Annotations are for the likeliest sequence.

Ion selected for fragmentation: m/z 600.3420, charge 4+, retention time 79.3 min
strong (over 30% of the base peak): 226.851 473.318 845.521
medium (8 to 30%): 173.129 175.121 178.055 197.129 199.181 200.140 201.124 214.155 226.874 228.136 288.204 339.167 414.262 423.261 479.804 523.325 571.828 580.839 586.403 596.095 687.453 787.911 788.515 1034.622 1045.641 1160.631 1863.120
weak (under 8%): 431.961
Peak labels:
| m/z | ion |
|---|---|
| 175.12 | y1 |
| 288.20 | y2 |
| 473.32 | y4 |
| 586.40 | y5 |
| 687.45 | y6 |
| 845.52 | y8 |
| 423.26 | y8^2 |
| 479.80 | y9^2 |
| 1045.64 | y10 |
| 523.33 | y10^2 |
| 580.84 | y11^2 |
| 200.14 | y3-NH3^2 |
| 414.26 | y8-H2O^2 |
| 571.83 | y11-H2O^2 |
| 339.17 | b3-NH3 |
| 214.16 | a2 |
| 596.10 | precursor-NH3^4 |
| 173.13 | int. SL-CO |
| 201.12 | int. SL |
| 228.14 | int. LN |
Rank 1: QLNLKLLDNWDSLGTTLGKLR (prob. 90%)
Calculated mass: 2397.3380 Da
Error: +0.4 ppm
Explained intensity: 65%
Bonds covered: 9 of 20
Protein: Apolipoprotein A-I (APOA1, A0A9L0RR06)
Neutral mass: 2397.339 Da
Residues whose order the peaks leave open: Q1-W10, G14-T15, G18-K19

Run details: Sampled organism(s): Equus caballus. Cleaved with trypsin. Dissociation method: HCD.